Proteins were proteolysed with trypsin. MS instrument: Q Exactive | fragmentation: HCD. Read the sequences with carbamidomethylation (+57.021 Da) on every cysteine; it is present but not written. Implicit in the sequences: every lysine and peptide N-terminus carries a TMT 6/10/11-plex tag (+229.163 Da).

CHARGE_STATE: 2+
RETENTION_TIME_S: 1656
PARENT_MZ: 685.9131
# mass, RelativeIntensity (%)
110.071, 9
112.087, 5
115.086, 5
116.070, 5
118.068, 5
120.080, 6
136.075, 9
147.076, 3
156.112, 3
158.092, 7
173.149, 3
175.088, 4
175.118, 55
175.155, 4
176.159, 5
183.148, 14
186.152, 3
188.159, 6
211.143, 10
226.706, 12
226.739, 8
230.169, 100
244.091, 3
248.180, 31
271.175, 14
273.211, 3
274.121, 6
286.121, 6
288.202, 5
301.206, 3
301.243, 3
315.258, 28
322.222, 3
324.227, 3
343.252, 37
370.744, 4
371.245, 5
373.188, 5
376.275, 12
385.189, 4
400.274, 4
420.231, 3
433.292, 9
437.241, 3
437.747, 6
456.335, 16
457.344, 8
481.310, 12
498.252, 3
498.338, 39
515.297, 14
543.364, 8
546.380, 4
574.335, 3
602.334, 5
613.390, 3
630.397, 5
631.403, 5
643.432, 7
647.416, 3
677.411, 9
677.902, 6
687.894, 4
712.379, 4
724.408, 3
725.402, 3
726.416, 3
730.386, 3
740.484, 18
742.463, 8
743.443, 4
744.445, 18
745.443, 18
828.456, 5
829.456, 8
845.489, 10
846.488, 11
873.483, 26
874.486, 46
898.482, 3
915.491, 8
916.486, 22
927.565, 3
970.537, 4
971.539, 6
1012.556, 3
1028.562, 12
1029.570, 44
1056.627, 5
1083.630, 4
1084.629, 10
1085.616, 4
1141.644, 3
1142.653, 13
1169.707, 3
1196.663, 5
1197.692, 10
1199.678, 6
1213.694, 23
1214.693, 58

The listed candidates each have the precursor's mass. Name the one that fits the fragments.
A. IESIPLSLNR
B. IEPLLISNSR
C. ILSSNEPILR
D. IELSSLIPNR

(C)
Totals of matched b and y ions: 4 for A, 4 for B, 14 for C and 4 for D.

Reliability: 99%
Peaks accounted for:
mz,ion
112.087,imm R-17
158.092,y1-17
175.118,y1
230.169,tag ion
271.175,y2-17
288.202,y2
315.258,a1
324.227,int(PIL)
343.252,b1
456.335,b2
457.344,b2 M+1
481.310,y4-17
498.338,y4
543.364,b3
630.397,b4
744.445,b5
828.456,y7
845.489,a6
846.488,a6 M+1
873.483,b6
915.491,y8
970.537,b7
1028.562,y9
1083.630,b8